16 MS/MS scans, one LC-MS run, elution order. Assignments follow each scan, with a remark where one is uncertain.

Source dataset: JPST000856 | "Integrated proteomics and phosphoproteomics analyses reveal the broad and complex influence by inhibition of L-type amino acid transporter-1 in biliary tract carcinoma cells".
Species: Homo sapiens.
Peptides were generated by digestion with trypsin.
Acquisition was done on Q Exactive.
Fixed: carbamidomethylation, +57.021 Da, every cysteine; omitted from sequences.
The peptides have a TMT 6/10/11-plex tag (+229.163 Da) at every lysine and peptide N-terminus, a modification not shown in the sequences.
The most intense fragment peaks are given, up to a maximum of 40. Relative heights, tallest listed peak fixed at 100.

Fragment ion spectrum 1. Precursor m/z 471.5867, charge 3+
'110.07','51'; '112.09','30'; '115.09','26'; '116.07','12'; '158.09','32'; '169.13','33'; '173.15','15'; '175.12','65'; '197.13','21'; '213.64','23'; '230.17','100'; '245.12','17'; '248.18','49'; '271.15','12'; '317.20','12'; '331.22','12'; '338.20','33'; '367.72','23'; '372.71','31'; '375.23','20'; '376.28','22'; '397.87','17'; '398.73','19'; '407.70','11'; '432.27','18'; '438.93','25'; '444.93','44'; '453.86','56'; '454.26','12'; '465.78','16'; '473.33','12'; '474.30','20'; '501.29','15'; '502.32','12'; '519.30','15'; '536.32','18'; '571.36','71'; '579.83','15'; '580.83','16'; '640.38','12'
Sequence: TTSRS[Phospho]PVLSR
How sure: secure
Assigned peaks: 112.09: immonium R-NH3 | 158.09: y1-NH3 | 175.12: y1 | 230.17: cleaved tag | 245.12: y2-NH3 | 331.22: b1 | 338.20: b4 2+ | 372.71: b5-H3PO4 2+ | 375.23: y3 | 432.27: b2 | 438.93: p-H3PO4 3+ | 474.30: y4 | 501.29: b3-H2O | 519.30: b3 | 571.36: y5 | 640.38: y6-H3PO4

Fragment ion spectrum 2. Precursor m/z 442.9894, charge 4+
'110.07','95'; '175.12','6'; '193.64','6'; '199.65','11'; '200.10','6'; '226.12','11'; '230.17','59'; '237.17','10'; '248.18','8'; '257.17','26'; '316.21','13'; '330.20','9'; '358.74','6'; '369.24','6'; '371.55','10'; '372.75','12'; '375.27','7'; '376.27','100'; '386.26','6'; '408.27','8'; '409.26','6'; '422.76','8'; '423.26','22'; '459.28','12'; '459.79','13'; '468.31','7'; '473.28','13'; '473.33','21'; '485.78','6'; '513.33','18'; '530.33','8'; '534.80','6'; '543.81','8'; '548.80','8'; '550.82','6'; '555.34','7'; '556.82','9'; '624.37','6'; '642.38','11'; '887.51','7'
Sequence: RVSSLDT[Phospho]STHK
How sure: favoured
Other candidates: RVSSLDTS[Phospho]THK (outside chance); RVSSLDTST[Phospho]HK (outside chance)
Positional isomers that this scan does not fully resolve.
Assigned peaks (top candidate): 110.07: immonium H | 193.64: b1 2+ | 230.17: cleaved tag | 257.17: y2 2+ | 330.20: b4 2+ | 376.27: y1 | 468.31: b2-NH3 | 485.78: b7-H3PO4 2+ | 513.33: y2 | 555.34: b3-NH3 | 642.38: b4-NH3 | 887.51: b6

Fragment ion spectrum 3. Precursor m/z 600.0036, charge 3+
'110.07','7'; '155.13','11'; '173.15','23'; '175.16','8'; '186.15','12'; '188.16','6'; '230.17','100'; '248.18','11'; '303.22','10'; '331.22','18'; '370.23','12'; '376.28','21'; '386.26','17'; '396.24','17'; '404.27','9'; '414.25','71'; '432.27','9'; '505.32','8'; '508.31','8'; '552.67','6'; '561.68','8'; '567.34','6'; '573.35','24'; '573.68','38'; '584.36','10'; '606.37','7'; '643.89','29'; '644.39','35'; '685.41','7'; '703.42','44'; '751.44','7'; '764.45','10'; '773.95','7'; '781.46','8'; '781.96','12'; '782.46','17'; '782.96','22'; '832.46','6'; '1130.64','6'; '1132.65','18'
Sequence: TT[Phospho]PKEPTEK
How sure: secure
Assigned peaks: 230.17: cleaved tag | 303.22: a1 | 331.22: b1 | 376.28: y1 | 414.25: b2-H3PO4 | 505.32: y2 | 567.34: p-H3PO4 3+ | 584.36: int(PKE) | 606.37: y3 | 643.89: y7 2+ | 644.39: y7 2+ M+1 | 685.41: y4-H2O | 703.42: y4 | 782.46: int(PKEPT) | 832.46: y5

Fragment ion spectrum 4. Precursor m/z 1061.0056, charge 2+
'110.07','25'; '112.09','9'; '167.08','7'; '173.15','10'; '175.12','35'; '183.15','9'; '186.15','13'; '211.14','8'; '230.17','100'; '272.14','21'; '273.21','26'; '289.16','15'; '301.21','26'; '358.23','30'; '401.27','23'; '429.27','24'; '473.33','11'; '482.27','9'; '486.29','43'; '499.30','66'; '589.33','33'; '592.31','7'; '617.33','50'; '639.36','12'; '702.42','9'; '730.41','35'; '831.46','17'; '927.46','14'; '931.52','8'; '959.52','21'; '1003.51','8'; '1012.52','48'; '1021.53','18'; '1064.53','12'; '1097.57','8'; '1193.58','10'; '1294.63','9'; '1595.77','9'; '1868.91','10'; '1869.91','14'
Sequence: AGAGMITQHSSNAS[Phospho]PINR
How sure: probable
Assigned peaks: 110.07: immonium H | 112.09: immonium R-NH3 | 175.12: y1 | 183.15: int(PI-CO) | 211.14: int(PI) | 230.17: cleaved tag | 272.14: y2-NH3 | 273.21: a1 | 289.16: y2 | 301.21: b1 | 358.23: b2 | 401.27: a3 | 429.27: b3 | 482.27: y4-NH3 | 486.29: b4 | 499.30: y4 | 589.33: a5 | 592.31: b10 2+ | 617.33: b5 | 639.36: y6-H3PO4 | 702.42: a6 | 730.41: b6 | 831.46: b7 | 927.46: y9-H3PO4 | 931.52: a8 | 959.52: b8 | 1064.53: y10-H3PO4

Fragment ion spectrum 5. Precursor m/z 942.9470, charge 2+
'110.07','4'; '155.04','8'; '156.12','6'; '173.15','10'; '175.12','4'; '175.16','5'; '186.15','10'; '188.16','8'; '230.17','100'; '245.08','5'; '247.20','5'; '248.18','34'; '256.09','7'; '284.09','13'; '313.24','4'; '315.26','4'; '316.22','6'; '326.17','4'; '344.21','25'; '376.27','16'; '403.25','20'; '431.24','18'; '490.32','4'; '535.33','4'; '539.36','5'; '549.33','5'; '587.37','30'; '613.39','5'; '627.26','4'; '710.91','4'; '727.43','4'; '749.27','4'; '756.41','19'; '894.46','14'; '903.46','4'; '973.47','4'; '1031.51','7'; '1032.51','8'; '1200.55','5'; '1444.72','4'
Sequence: NSPLDCGSAS[Phospho]PNK
How sure: probable
Assigned peaks: 230.17: cleaved tag | 316.22: a1 | 326.17: int(PLD) | 344.21: b1 | 376.27: y1 | 403.25: a2 | 431.24: b2 | 490.32: y2 | 587.37: y3 | 727.43: y5-H3PO4 | 756.41: b5 | 973.47: b7 | 1031.51: y8-H3PO4 | 1032.51: y8-H3PO4 M+1 | 1200.55: b10-H3PO4

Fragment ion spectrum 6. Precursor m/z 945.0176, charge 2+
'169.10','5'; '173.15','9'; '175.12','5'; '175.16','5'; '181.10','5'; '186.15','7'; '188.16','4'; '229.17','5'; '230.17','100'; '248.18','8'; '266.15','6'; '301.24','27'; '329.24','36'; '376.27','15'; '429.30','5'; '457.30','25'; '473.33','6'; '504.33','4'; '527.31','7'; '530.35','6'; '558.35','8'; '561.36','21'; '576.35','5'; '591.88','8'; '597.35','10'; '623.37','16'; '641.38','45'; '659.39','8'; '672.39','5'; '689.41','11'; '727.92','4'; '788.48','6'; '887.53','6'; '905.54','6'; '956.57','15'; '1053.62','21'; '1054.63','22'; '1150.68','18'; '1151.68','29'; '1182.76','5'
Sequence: VQTT[Phospho]PPPAVQGQK
How sure: secure
Assigned peaks: 169.10: int(PA) | 230.17: cleaved tag | 266.15: int(PPA) | 301.24: a1 | 329.24: b1 | 376.27: y1 | 429.30: a2 | 457.30: b2 | 504.33: y2 | 527.31: y8 2+ | 530.35: a3 | 558.35: b3 | 561.36: y3 | 641.38: b4-H3PO4 | 672.39: y4-NH3 | 689.41: y4 | 788.48: y5 | 956.57: y7 | 1053.62: y8 | 1054.63: y8 M+1 | 1150.68: y9

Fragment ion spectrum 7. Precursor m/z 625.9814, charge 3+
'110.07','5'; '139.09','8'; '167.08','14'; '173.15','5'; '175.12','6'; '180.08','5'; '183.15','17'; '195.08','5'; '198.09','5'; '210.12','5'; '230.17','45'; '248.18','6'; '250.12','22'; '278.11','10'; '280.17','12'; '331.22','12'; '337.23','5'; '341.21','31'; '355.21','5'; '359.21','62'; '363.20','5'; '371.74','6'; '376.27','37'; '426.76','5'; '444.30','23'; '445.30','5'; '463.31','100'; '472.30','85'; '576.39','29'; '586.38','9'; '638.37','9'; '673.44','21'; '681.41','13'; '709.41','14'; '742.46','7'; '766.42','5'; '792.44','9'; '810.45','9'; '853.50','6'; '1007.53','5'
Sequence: EIPS[Phospho]ATQS[Phospho]PISK
How sure: probable
Assigned peaks: 230.17: cleaved tag | 331.22: a1 | 337.23: y4 2+ | 359.21: b1 | 371.74: y5-H3PO4 2+ | 376.27: y1 | 444.30: a2 | 445.30: y2-H2O | 463.31: y2 | 472.30: b2 | 576.39: y3 | 638.37: b4-H3PO4 | 673.44: y4 | 709.41: b5-H3PO4 | 742.46: y5-H3PO4 | 810.45: b6-H3PO4

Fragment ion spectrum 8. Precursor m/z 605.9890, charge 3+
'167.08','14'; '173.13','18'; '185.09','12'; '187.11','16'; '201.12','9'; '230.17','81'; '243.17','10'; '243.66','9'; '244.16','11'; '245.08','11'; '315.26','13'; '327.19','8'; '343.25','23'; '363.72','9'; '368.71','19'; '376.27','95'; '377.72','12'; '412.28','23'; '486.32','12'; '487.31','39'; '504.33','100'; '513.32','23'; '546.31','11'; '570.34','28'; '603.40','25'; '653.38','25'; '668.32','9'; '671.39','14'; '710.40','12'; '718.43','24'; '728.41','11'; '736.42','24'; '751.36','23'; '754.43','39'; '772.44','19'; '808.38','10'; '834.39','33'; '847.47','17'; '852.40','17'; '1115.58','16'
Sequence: LS[Phospho]TGTTVEDVQK
How sure: probable
Other candidates: LST[Phospho]GTTVEDVQK (outside chance)
Positional isomers that this scan does not fully resolve.
Assigned peaks (top candidate): 173.13: int(TV-CO) | 201.12: int(TV) | 230.17: cleaved tag | 244.16: y2-NH3 2+ | 245.08: int(ED) | 315.26: a1 | 343.25: b1 | 376.27: y1 | 412.28: b2-H3PO4 | 486.32: y2-H2O | 487.31: y2-NH3 | 504.33: y2 | 513.32: b3-H3PO4 | 570.34: b4-H3PO4 | 603.40: y3 | 668.32: b4 | 671.39: b5-H3PO4 | 718.43: y4 | 751.36: b5-H2O | 772.44: b6-H3PO4 | 847.47: y5 | 852.40: b6-H2O | 1115.58: b9-H3PO4

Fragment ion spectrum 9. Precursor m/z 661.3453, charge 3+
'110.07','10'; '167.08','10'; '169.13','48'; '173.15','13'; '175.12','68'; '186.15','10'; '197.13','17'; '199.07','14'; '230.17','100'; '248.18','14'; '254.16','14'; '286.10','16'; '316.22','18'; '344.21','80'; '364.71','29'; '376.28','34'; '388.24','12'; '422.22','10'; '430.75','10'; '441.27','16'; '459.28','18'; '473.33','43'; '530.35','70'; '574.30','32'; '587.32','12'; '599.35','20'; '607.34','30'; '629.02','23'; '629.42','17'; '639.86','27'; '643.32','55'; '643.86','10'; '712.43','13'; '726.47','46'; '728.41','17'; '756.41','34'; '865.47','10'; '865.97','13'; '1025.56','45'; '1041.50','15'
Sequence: SAADS[Phospho]ISESVPVGPK
How sure: probable
Other candidates: SAADSIS[Phospho]ESVPVGPK (outside chance)
Positional isomers that this scan does not fully resolve.
Assigned peaks (top candidate): 230.17: cleaved tag | 376.28: y1 | 388.24: b2 | 441.27: b3-H2O | 459.28: b3 | 473.33: y2 | 530.35: y3 | 574.30: b4 | 629.42: y4 | 643.32: b5-H3PO4 | 726.47: y5 | 756.41: b6-H3PO4

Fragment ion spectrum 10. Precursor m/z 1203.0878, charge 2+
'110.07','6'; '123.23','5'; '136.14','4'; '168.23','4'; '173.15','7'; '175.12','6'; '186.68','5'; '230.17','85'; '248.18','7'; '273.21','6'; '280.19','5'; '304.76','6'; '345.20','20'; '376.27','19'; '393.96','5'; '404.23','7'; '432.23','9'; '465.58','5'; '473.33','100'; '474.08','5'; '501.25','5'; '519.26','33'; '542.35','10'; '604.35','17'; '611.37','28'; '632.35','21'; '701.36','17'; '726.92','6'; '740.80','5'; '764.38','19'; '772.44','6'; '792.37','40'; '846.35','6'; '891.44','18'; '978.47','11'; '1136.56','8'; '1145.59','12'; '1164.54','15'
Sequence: DSSLCVSGETLAAGTSS[Phospho]PK
How sure: probable
Assigned peaks: 230.17: cleaved tag | 345.20: b1 | 376.27: y1 | 404.23: a2 | 432.23: b2 | 473.33: y2 | 501.25: b3-H2O | 519.26: b3 | 542.35: y3-H3PO4 | 604.35: a4 | 632.35: b4 | 764.38: a5 | 792.37: b5 | 891.44: b6 | 978.47: b7 | 1164.54: b9

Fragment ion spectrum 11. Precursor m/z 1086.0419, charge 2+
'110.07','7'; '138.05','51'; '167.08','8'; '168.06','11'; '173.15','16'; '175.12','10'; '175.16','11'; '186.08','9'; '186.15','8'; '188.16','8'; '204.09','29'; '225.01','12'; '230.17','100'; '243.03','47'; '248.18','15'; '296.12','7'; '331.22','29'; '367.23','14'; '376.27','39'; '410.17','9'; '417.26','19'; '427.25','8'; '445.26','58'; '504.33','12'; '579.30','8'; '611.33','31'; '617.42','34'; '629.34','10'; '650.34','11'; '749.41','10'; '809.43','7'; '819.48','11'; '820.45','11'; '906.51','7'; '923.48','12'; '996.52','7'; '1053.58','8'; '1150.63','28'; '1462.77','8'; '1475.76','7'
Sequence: TNPS[Phospho]PTNPFSSDLQK
How sure: favoured
Other candidates: TNPSPT[Phospho]NPFSSDLQK (outside chance)
Positional isomers that this scan does not fully resolve.
Assigned peaks (top candidate): 230.17: cleaved tag | 331.22: b1 | 376.27: y1 | 417.26: a2 | 427.25: b2-H2O | 445.26: b2 | 504.33: y2 | 611.33: b4-H3PO4 | 617.42: y3 | 809.43: b6-H3PO4 | 819.48: y5 | 906.51: y6 | 923.48: b7-H3PO4 | 1053.58: y7 | 1150.63: y8 | 1462.77: y11

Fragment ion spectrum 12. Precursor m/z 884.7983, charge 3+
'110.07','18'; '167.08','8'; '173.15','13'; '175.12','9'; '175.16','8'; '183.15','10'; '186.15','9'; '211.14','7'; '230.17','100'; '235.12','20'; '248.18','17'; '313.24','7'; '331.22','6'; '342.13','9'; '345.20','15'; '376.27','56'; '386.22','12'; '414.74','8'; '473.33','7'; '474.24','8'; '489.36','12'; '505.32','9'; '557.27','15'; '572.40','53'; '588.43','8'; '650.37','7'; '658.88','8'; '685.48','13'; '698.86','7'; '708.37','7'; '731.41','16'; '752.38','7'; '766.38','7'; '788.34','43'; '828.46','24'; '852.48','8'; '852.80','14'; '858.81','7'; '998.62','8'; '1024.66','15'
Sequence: SS[Phospho]PKSEIEVISEPPEEK
How sure: uncertain
Other candidates: SSPKSEIEVIS[Phospho]EPPEEK (outside chance); SSPKS[Phospho]EIEVISEPPEEK (outside chance); S[Phospho]SPKSEIEVISEPPEEK (outside chance)
Positional isomers that this scan does not fully resolve.
Assigned peaks (top candidate): 230.17: cleaved tag | 376.27: y1 | 386.22: b2-H3PO4 | 414.74: y5 2+ | 505.32: y2 | 698.86: b8 2+ | 731.41: y4 | 828.46: y5

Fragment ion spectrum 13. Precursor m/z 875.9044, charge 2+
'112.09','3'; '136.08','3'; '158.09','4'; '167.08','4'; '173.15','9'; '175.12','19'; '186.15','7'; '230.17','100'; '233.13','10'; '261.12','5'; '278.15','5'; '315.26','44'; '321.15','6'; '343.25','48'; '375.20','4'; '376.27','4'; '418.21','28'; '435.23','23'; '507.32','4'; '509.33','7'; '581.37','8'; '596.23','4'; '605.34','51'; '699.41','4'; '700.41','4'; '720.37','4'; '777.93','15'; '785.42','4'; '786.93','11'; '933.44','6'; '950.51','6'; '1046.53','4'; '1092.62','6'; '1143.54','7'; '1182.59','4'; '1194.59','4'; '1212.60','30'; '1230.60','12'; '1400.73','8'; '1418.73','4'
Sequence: LPS[Phospho]LS[Phospho]GSDGIPYR
How sure: uncertain
Other candidates: LPS[Phospho]LSGS[Phospho]DGIPYR (uncertain)
Positional isomers that this scan does not fully resolve.
Assigned peaks (top candidate): 112.09: immonium R-NH3 | 136.08: immonium Y | 158.09: y1-NH3 | 175.12: y1 | 230.17: cleaved tag | 233.13: int(PY-CO) | 261.12: int(PY) | 315.26: a1 | 321.15: y2-NH3 | 343.25: b1 | 418.21: y3-NH3 | 435.23: y3 | 509.33: b3-H3PO4 | 605.34: y5 | 720.37: y6 | 933.44: y9-H3PO4 | 1046.53: y10-H3PO4

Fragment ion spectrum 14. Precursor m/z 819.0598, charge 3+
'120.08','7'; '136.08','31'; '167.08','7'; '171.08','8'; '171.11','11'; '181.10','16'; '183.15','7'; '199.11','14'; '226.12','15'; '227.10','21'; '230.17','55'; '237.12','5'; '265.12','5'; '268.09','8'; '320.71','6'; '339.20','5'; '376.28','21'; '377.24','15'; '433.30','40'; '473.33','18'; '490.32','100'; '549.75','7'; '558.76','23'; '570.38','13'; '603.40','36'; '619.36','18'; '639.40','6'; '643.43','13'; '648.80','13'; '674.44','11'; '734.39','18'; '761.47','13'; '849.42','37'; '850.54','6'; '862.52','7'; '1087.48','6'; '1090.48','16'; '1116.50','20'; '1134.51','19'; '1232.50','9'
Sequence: FLEDDTS[Phospho]DPTYTSALGGK
How sure: favoured
Other candidates: FLEDDT[Phospho]SDPTYTSALGGK (outside chance)
Positional isomers that this scan does not fully resolve.
Assigned peaks (top candidate): 120.08: immonium F | 136.08: immonium Y | 171.11: int(LG) | 181.10: int(PT-H2O) | 199.11: int(PT) | 230.17: cleaved tag | 237.12: int(TY-CO) | 265.12: int(TY) | 376.28: y1 | 377.24: b1 | 433.30: y2 | 490.32: b2 | 603.40: y4 | 619.36: b3 | 674.44: y5 | 734.39: b4 | 761.47: y6 | 849.42: b5 | 862.52: y7 | 1134.51: b8-H3PO4 | 1232.50: b8

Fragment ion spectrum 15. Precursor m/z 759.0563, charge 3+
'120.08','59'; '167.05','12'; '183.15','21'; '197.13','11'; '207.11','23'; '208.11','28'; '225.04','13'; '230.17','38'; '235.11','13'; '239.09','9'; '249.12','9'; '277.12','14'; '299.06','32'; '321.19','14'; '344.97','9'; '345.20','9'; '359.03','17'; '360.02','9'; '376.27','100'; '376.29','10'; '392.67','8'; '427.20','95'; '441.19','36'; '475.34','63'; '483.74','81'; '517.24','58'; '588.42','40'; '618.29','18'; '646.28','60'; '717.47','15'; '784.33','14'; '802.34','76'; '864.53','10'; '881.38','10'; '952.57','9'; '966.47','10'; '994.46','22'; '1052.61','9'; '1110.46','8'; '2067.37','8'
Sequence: DGDESS[Phospho]PILTSFELVK
How sure: favoured
Other candidates: DGDES[Phospho]SPILTSFELVK (outside chance)
Positional isomers that this scan does not fully resolve.
Assigned peaks (top candidate): 120.08: immonium F | 207.11: int(SF-CO) | 230.17: cleaved tag | 235.11: int(SF) | 249.12: int(FE-CO) | 277.12: int(FE) | 345.20: b1 | 376.27: y1 | 475.34: y2 | 517.24: b3 | 588.42: y3 | 618.29: a4 | 646.28: b4 | 717.47: y4 | 802.34: b6-H3PO4 | 864.53: y5 | 1052.61: y7 | 1110.46: b8

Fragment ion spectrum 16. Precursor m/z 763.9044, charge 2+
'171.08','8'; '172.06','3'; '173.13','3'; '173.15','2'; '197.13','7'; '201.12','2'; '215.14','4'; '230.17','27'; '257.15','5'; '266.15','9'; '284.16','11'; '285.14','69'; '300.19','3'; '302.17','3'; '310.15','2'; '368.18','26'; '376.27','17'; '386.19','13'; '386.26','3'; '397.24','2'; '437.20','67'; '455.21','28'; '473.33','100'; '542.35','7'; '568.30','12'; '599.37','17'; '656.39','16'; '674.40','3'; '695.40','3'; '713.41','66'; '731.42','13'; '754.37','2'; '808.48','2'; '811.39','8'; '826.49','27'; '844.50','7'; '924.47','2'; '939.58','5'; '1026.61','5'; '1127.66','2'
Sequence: WSLPSSS[Phospho]PK
How sure: uncertain
Other candidates: WS[Phospho]LPSSSPK (outside chance); WSLPS[Phospho]SSPK (outside chance)
Positional isomers that this scan does not fully resolve.
Assigned peaks (top candidate): 230.17: cleaved tag | 376.27: y1 | 473.33: y2 | 542.35: y3-H3PO4 | 695.40: b4-H2O | 713.41: b4